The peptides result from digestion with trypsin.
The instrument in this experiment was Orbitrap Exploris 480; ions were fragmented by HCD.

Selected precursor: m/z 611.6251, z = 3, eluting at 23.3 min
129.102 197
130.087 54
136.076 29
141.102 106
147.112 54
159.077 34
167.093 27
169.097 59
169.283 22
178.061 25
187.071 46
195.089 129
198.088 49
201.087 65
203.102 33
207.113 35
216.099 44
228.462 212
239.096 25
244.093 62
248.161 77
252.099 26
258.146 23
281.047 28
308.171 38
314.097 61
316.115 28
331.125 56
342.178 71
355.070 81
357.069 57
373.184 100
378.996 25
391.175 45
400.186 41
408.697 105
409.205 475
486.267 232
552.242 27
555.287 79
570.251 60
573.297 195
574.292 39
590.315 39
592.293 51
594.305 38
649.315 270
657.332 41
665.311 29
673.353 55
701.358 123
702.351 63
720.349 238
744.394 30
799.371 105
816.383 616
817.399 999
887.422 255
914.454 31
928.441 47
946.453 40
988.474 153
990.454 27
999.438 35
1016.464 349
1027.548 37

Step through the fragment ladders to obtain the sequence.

Precursor (3+) at m/z 611.6251: neutral mass 1831.853 Da.

y ions, from the C-terminus, starting at water plus a proton (19.018):
y1 147.112: +128.094 = K
y2 248.161: +101.049 = T
y ion 592.293: +344.132 = an unassigned stretch
y ion 649.315: +57.022 = G
y ion 720.349: +71.034 = A
y ion 817.399: +97.050 = P
y ion 946.453: +129.054 = E
Step from the last y ion to MH+: 886.41 = an unassigned stretch

b ladder, read from the N-terminal end, beginning with a proton (1.007):
b ion 373.184: +372.177 = a mass that would fit W + W
b ion 486.267: +113.083 = L/I
b ion 573.297: +87.030 = S
b ion 701.358: +128.061 = Q
b ion 816.383: +115.025 = D
b ion 887.422: +71.039 = A
b ion 1016.464: +129.042 = E

What the steps support is [372.177]LSQDAEPAG[344.132]TK; they leave the rest open. Leu and Ile weigh the same, so both are written L.

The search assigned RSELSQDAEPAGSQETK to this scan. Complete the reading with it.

372.177: RSE, 372.176 by calculation
344.132: SQE, 344.133 by calculation
Its calculated mass is 1831.855 Da, and the precursor gives 1831.853.

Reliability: confident, 99%
Matched peaks:
129.102 → y1-18
130.087 → y1-17
141.102 → int. PA-28
147.112 → y1
159.077 → int. DA-28
169.097 → int. PA
187.071 → int. DA
198.088 → int. SQ-18
201.087 → int. AE
216.099 → int. SQ
244.093 → int. QD
248.161 → y2
316.115 → int. DAE
331.125 → int. SQD
342.178 → b6-18(2+)
373.184 → b3
400.186 → b7-17(2+)
408.697 → b7(2+)
409.205 → y8(2+)
486.267 → b4
555.287 → b5-18
570.251 → int. PAGSQE
573.297 → b5
592.293 → y5
649.315 → y6
701.358 → b6
720.349 → y7
816.383 → b7
817.399 → y8
887.422 → b8
928.441 → y9-18
946.453 → y9
988.474 → a9
999.438 → b9-17
1016.464 → b9